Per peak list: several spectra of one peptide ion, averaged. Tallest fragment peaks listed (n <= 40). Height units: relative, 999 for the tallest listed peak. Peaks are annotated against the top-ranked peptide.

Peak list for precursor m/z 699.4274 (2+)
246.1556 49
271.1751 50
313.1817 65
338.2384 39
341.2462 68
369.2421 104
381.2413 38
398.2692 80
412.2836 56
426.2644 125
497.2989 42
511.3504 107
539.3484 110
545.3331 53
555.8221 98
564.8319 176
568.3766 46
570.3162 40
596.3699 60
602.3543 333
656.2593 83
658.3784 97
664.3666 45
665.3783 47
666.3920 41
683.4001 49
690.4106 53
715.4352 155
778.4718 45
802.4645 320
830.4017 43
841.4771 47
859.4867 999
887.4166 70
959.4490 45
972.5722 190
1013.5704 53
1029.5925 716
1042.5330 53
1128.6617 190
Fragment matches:
246.1556 y(2)
341.2462 a(4)
369.2421 b(4)
398.2692 a(5)
426.2644 b(5)
511.3504 a(6)
539.3484 b(6)
545.3331 y(5)
555.8221 y(12)-H2O^2
564.8319 y(12)^2
568.3766 a(7)
596.3699 b(7)
602.3543 y(6)
683.4001 b(8)
690.4106 prec-H2O^2
715.4352 y(7)
778.4718 b(9)-H2O
802.4645 y(8)
841.4771 y(9)-H2O
859.4867 y(9)
972.5722 y(10)
1029.5925 y(11)
1128.6617 y(12)
Putative peptide: VGIVGLGSIGSLVAR
Estimated confidence: 99%
Modified residues: none
Elemental formula: C62H112N18O18
Order taken from the database: V1-I3, S11-V13, A14-R15

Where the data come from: Organism: Zea mays. Fragmentation | CID.